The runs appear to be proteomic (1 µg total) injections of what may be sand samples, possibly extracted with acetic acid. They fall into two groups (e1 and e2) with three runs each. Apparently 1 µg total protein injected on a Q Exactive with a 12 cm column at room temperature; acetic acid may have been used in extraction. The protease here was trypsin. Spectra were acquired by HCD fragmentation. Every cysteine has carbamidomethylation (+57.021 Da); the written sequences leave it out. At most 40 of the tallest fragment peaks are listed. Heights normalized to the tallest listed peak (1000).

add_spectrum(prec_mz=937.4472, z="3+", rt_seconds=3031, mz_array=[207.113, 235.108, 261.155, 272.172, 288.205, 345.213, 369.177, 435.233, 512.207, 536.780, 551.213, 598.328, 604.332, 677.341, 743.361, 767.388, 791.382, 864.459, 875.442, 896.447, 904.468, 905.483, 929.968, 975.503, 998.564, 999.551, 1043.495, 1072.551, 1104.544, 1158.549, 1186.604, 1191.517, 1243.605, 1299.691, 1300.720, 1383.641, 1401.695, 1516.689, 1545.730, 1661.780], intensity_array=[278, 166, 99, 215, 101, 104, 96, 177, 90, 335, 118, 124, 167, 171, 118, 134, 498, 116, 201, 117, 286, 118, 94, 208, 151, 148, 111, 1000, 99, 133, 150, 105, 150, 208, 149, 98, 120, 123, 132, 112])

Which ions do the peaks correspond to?
y2 +PR	272.172
y3 +Y	435.233
y5 +NQ	677.341
y6 +N	791.382
y7 +I	904.468
y8 +A	975.503
y9 +P	1072.551
y9++	536.780
y10 +N	1186.604
y11 +G	1243.605
y13 +GT	1401.695
y15 +GS	1545.730
b2 +FS	235.108
b5 +SND	551.213
a2	207.113

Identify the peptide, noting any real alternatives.
1) FSSNDQMTLQIGSGTGNPAINNQYPR (prob. 99%)

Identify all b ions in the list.
b2 and b5.